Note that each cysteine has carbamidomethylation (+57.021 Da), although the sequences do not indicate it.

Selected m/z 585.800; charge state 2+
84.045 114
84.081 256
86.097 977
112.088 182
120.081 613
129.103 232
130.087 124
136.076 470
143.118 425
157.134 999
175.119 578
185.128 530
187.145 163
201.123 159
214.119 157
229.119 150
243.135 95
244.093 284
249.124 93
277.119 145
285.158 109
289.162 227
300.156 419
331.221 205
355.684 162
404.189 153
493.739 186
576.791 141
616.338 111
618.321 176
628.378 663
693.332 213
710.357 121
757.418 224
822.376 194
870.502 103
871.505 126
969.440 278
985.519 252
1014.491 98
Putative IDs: {"ALFESYERR": "95%"}
Mods: none | Formula: C52H79N15O16 | Calculated monoisotopic mass: 1169.5829 Da | Explained intensity: 57% | Cleavages seen: 4 of 8 | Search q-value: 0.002
Identified fragments: 84.045 -> imm. E-H2O; 86.097 -> imm. L/I; 112.088 -> imm. R-NH3; 120.081 -> imm. F; 136.076 -> imm. Y; 157.134 -> a2; 175.119 -> y1; 185.128 -> b2; 249.124 -> int. FE-CO; 277.119 -> int. FE; 331.221 -> y2; 355.684 -> y5++; 493.739 -> y7++; 576.791 -> p-H2O++; 693.332 -> b6-H2O; 710.357 -> y5; 822.376 -> b7-H2O; 969.440 -> y7-NH3
Another precursor seems to contribute: ALDLEPVREK, 2+, precursor 585.33. Ions: 300.156 -> b3; 628.378 -> y5; 757.418 -> y6; 870.502 -> y7

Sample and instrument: The study covers Anaerostipes caccae and Pseudoramibacter alactolyticus. Recorded for this sample: material: cells; time: mid-exponential phase. Protease: trypsin. Instrument and fragmentation method: Q Exactive, HCD.